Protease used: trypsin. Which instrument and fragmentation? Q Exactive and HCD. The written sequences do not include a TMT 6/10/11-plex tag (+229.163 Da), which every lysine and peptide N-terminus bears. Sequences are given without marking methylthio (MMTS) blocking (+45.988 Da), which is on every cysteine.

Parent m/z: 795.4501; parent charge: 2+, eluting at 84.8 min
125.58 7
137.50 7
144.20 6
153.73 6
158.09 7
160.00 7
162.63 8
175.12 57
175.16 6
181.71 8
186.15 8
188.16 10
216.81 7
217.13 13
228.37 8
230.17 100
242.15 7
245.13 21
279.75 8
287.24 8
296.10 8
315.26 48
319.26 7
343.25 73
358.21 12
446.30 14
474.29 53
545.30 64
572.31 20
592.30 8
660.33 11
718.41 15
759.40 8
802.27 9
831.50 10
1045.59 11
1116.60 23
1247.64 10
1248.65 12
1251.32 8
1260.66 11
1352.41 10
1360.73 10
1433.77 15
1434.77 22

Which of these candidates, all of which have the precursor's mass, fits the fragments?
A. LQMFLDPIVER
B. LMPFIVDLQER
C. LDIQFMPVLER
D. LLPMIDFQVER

Choice B, LMPFIVDLQER. Count the b and y ions that match: 3 for A, 11 for B, 3 for C and 3 for D.

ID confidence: 0.99
Peak labels: 175.12 y1; 545.30 y4; 660.33 y5; 759.40 y6; 1116.60 y9; 1247.64 y10; 343.25 b1; 474.29 b2; 718.41 b4; 831.50 b5; 1045.59 b7; 158.09 y1-NH3; 315.26 a1; 446.30 a2; 217.13 internal-PF-CO; 242.15 internal-LQ; 245.13 internal-PF; 358.21 internal-PFI; 572.31 internal-PFIVD; 230.17 intact tag; 1248.65 y10 isotope